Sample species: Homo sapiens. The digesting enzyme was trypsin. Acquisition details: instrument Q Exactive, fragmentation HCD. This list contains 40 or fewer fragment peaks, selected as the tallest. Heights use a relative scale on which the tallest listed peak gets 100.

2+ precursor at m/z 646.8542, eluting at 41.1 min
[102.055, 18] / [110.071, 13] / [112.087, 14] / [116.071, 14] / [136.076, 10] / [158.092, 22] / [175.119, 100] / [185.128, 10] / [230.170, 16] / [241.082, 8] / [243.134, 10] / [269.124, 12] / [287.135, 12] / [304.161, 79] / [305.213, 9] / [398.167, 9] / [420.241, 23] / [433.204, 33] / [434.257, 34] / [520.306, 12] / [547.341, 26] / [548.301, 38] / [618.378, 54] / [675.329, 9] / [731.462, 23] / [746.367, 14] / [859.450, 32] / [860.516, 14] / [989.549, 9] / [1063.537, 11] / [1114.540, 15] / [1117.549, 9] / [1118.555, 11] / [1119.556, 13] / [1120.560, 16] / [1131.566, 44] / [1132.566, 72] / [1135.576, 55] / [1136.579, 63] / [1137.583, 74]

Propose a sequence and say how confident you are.
(tmtpro)-ELALEEER
Reliability: 99%

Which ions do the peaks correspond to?
102.06 imm. E, 112.09 imm. R-NH3, 158.09 y1-NH3, 175.12 y1, 185.13 internal LA, 243.13 internal LE, 287.14 y2-NH3, 304.16 y2, 305.21 tag ion, 433.20 y3, 434.26 b1, 547.34 b2, 618.38 b3, 675.33 y5, 731.46 b4, 746.37 y6, 859.45 y7, 989.55 b6

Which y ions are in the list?
y1, y2, y3, y5, y6 and y7.

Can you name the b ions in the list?
b1, b2, b3, b4 and b6.

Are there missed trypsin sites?
None present.

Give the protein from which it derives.
Beclin-1 (BECN1, Q14457), residues 186 to 193.